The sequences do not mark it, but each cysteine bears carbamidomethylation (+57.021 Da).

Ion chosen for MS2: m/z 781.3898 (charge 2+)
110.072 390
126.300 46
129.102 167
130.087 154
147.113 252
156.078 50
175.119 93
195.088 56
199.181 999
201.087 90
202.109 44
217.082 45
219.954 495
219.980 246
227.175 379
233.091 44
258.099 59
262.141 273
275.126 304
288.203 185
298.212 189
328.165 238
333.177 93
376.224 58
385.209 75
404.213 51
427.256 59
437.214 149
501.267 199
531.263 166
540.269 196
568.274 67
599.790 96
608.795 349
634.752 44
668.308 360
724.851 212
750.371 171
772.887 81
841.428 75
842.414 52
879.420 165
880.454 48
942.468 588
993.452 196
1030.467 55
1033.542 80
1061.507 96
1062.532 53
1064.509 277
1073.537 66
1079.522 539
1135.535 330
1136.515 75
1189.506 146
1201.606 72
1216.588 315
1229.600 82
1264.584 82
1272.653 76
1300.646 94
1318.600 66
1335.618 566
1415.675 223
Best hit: no peptide assigned

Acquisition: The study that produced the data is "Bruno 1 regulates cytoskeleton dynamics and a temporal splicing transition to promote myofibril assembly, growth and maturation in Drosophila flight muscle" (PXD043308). Sampled organism(s): Drosophila melanogaster. Sample details: material: flight muscle. The protease used was trypsin. For these measurements the instrument was Q Exactive HF and fragmentation was done by HCD.